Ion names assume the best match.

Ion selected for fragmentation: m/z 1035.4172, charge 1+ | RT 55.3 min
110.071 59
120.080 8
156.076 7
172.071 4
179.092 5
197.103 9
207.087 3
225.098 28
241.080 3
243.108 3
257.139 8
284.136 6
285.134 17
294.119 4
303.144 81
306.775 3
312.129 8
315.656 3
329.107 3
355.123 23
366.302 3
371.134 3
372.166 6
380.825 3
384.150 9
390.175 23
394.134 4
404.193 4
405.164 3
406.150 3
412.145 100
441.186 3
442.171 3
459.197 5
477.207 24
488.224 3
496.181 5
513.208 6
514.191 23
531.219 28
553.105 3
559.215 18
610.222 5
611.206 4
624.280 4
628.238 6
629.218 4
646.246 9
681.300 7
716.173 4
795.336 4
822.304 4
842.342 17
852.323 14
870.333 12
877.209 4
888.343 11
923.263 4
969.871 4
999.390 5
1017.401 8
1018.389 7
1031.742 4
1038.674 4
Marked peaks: y2 303.144, y3 390.175, y4 477.207, y5 624.280, y6 681.300, y7 795.336, b2 241.080, b3 355.123, b4 412.145, b5 559.215, b6 646.246, b8 870.333, y2-H2O 285.134, y3-H2O 372.166, y4-H2O 459.197, b4-H2O 394.134, b6-H2O 628.238, b6-NH3 629.218, b8-H2O 852.323, a4 384.150, a5 531.219, a8 842.342, p-H2O 1017.401, p-NH3 1018.389, int NG 172.071, int SH-CO 197.103, int SH-H2O 207.087, int SH 225.098, int SSH-H2O 294.119, int SSH 312.129, immonium H 110.071, immonium F 120.080
Candidates, best first:
  [Gln->pyro-Glu]-QENGFSSHF - almost certain, 99%
PTMs: cyclisation to pyroglutamate on the N-terminus
Elemental formula: C46H58N12O16
Theoretical neutral mass: 1034.4094 Da
Precursor error: +0.5 ppm
Share of listed intensity explained: 78%
Cleavages seen: 7 of 8
From protein: Ras-related protein Rab-28 (RAB28, P51157)
Position in protein: 149-157
Measured neutral mass: 1034.410 Da
Order taken from the database: Q1-E2

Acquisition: Sample from Homo sapiens. Sample conditions: strain: C8166; material: T cell line cells; treatment: HIV-1 IIIB infection; extract: HLA class I-bound peptides (W6/32 immunoprecipitation). Digestion: none; peptides measured without protease treatment. Instrument: Orbitrap Fusion Lumos.